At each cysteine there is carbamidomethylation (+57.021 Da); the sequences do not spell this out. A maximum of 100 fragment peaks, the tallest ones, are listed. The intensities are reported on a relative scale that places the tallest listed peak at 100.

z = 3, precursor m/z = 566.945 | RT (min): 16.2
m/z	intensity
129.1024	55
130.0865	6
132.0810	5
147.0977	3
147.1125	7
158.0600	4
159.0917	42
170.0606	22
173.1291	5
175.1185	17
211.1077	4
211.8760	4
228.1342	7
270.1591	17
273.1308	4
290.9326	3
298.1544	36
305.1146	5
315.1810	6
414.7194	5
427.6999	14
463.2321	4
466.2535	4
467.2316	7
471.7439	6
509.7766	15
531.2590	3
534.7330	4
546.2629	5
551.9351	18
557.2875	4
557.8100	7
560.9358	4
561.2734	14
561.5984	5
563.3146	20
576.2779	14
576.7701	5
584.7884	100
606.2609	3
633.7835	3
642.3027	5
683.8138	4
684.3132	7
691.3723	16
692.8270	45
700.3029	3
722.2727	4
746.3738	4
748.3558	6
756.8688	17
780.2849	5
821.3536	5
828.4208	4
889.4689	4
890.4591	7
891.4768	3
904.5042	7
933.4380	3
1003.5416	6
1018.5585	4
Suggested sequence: WKTDPENHQSSTLR
Reliability: confident, 99%
Runners-up: nothing close
PTMs: none
Formula: C72H111N23O25
Cleavages seen: 9 of 13
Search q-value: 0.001
From protein: Glucose-methanol-choline oxidoreductase N-terminal domain-containing protein (PSYICH_LOCUS11051, A0A9P0GI01)
Residues: 536-549
Observed mass: 1697.813 Da
Order taken from the database: P5-E6, S10-L13
Peak annotations: 175.1185 (y1 +R), 563.3146 (y5), 691.3723 (y6 +Q), 414.7194 (y7++ +H), 471.7439 (y8++ +N), 584.7884 (y10++ +PE), 642.3027 (y11++ +D), 692.8270 (y12++ +T), 756.8688 (y13++ +K), 315.1810 (b2 +WK), 531.2590 (b4 +TD), 463.2321 (y8-NH3++), 576.2779 (y10-NH3++), 633.7835 (y11-NH3++), 683.8138 (y12-H2O++), 684.3132 (y12-NH3++), 748.3558 (y13-NH3++), 298.1544 (b2-NH3), 560.9358 (precursor-H2O+++), 561.2734 (precursor-NH3+++), 606.2609 (internal PENHQ), 159.0917 (immonium W)

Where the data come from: This sample is of Psylliodes chrysocephalus origin. The sample: material: whole body, adult females (pool of 4). Digestion was done with trypsin. Tandem mass spectra were obtained on Q Exactive by means of HCD fragmentation.